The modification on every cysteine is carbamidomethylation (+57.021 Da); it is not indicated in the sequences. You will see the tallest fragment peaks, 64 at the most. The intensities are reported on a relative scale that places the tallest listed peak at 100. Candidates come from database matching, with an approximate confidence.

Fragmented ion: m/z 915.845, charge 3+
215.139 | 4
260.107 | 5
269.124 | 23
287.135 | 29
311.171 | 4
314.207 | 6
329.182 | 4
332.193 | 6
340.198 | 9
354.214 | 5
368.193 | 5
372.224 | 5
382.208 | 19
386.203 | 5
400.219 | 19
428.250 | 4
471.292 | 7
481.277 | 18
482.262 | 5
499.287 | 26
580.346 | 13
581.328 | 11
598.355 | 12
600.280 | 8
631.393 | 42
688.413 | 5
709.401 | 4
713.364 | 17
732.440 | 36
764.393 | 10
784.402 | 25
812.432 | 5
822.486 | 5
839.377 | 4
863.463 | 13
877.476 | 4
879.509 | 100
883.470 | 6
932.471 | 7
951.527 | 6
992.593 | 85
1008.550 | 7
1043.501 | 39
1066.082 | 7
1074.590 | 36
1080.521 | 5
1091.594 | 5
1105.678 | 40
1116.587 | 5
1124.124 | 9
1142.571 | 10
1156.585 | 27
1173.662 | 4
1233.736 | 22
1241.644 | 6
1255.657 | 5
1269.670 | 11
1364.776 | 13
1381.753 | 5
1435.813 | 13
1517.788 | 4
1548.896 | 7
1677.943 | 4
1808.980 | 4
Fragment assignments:
m/z 879.509: y7
m/z 992.593: y8
m/z 631.393: y5
m/z 1105.678: y9
m/z 732.440: y6
m/z 1074.590: y19^2
m/z 287.135: b3
m/z 499.287: b5
m/z 269.124: b3-18
m/z 1233.736: y10
m/z 400.219: b4
m/z 382.208: b4-18
m/z 481.277: b5-18
m/z 1435.813: y12
m/z 1364.776: y11
m/z 580.346: b6-18
m/z 598.355: b6
m/z 581.328: b6-17
m/z 340.198: int(PGGK)
m/z 1124.124: y20^2
m/z 600.280: int(PGGKME)
m/z 1066.082: y19-17^2
m/z 471.292: a5
m/z 1548.896: y13
m/z 314.207: int(TIV)
m/z 482.262: b5-17
m/z 260.107: int(MQ)
m/z 372.224: a4
m/z 1381.753: b14
m/z 1677.943: y14
m/z 311.171: int(VPGG)
m/z 329.182: int(NTI)
m/z 428.250: int(NTIV)
m/z 1173.662: y21^2
m/z 709.401: y12-18^2
m/z 1808.980: y15
m/z 215.139: int(TI)
m/z 877.476: b17^2
Candidate sequences:
1. ANTIVVPGGKMELAMQLIFTPFVLR (0.99)
Mods: none
Intensity explained: 73%
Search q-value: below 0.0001
Source protein: Phosphoribulokinase, plasmid (cfxP, P19924)
Location: 258-282
Stretches of unproven order: A1-T3, P7-K10, P21-R25

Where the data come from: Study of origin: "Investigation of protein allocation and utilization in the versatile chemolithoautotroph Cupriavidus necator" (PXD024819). Taxonomy: Cupriavidus necator H16. Sample conditions: strain: H16 (DSM 428); genome: GCA_000009285.2; material: whole cells; setting: chemostat steady state; medium: minimal medium, ammonium limitation (fructose carbon source); dilution rate: 0.20 per hour. The sample was digested using trypsin. Fragment spectra were generated by HCD and measured on Q Exactive HF.